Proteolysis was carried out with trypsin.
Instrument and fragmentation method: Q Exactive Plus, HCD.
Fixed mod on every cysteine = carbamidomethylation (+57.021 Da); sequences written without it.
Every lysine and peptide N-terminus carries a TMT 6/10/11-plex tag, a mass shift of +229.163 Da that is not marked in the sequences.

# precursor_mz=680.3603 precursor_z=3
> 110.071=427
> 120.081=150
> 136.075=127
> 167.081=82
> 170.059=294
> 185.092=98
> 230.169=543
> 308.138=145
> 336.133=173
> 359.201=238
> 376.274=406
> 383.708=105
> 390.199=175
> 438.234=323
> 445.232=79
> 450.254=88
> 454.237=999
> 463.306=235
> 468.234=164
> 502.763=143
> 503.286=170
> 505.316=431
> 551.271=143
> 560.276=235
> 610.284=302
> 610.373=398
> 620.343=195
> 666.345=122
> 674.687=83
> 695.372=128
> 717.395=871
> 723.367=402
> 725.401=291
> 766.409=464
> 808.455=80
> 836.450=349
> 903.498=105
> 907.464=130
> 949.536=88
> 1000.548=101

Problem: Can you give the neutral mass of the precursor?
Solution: 2038.059 Da = 3 × (m/z − 1.00728).

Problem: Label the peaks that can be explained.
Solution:
376.274	y1 +K
463.306	y2 +S
610.373	y3 +F
725.401	y4 +D
450.254	b2 +GY
610.284	b3 +C
723.367	b4 +L
836.450	b5 +I
949.536	b6 +I
695.372	a4
808.455	a5
674.687	p-NH3 3+
110.071	imm. H
120.081	imm. F
136.075	imm. Y
230.169	cleaved tag

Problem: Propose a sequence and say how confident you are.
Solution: GYCLIINNHDFSK
Probability correct: 99%

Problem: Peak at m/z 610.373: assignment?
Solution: The peak at m/z 610.373 is assigned to y3, which represents the last 3 residues (FSK), charge 1+.